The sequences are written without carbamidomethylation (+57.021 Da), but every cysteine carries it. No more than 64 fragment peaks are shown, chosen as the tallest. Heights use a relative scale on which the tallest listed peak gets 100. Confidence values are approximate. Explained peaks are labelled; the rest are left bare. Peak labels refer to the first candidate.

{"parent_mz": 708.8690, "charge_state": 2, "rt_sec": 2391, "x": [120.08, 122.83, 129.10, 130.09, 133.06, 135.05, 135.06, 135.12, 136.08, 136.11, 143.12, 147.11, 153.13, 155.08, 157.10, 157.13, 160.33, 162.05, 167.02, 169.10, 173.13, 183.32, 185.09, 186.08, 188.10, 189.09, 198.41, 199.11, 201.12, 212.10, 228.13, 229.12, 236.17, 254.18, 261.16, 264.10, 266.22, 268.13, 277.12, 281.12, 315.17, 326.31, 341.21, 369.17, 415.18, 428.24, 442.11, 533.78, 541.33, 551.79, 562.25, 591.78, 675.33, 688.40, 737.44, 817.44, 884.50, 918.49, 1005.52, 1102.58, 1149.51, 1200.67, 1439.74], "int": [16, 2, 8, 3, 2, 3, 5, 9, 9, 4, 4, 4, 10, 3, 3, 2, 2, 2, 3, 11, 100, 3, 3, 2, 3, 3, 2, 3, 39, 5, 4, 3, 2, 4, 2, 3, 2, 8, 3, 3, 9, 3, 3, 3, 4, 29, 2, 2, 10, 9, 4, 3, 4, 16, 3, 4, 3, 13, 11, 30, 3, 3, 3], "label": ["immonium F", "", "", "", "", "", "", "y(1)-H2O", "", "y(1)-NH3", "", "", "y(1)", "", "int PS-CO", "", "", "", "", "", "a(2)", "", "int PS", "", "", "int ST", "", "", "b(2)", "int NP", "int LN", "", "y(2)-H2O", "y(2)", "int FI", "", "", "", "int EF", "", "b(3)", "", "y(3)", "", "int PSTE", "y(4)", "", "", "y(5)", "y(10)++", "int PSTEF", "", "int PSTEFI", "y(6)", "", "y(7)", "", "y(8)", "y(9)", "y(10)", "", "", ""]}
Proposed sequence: SLNPSTEFISSTK(+6)
Confidence: 99%
Mods: a heavy SILAC label on K13
Precursor mass error: -0.4 ppm
Bonds covered: 11 of 12
Source protein: Serpin B5 (Serpinb5, P70124)
Protein positions: 97-109
Species: Mus musculus
Order not fixed by the main ion series: S1-L2

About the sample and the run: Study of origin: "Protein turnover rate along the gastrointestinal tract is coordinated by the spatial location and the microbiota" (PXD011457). The sample analysed here came from Mus musculus. Sample conditions: treatment: germ-free. Digestion of the proteins employed trypsin. Precursor fragmentation: HCD.